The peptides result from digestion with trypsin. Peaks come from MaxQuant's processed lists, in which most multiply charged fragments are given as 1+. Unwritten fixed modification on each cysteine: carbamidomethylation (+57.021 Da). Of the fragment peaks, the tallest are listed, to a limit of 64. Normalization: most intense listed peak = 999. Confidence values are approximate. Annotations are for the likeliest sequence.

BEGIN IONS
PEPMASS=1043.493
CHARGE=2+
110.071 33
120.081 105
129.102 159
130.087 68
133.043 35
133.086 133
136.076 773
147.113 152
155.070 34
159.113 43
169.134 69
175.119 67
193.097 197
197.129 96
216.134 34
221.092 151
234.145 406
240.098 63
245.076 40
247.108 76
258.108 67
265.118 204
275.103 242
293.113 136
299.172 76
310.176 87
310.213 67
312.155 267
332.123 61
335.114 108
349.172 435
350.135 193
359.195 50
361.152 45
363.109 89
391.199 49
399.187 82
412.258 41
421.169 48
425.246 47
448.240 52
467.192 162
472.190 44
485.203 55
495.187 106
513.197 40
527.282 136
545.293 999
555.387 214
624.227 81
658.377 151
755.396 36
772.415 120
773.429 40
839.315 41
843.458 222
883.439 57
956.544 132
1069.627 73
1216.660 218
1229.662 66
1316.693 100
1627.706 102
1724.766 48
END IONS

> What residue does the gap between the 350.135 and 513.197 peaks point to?
The step is 163.062; tyrosine (Y) has residue mass 163.063 and matches it.

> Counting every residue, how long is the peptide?
The peptide has 18 residues.

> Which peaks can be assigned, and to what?
y5: 545.293
imm(Y): 136.076
y3: 349.172
y2: 234.145
int. PVD: 312.155
b2-18: 275.103
y8: 843.458
a2: 265.118
int. YG-28: 193.097
b3: 350.135
y1-18: 129.102
y1: 147.113
y6: 658.377
int. YG: 221.092
b2: 293.113
y5-18: 527.282
y9: 956.544
y7: 772.415
b4-18: 495.187
y12: 1316.693
int. PV: 197.129
int. PVDS: 399.187
b5-18: 624.227
int. LAN: 299.172
y10: 1069.627
int. PV-28: 169.134
y1-17: 130.087
int. EQ: 258.108
int. LPV: 310.213
y11: 1229.662
int. EQ-18: 240.098
b3-18: 332.123
a4: 485.203
y4: 448.240
int. YEQ: 421.169
int. SCL: 361.152
b7-18: 839.315
int. LLAN: 412.258
b4: 513.197
y7-17: 755.396
imm(C(cam)): 133.043
y2-18: 216.134

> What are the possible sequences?
EYGYEQSCLLANLPVDSK
Posterior probability: 99%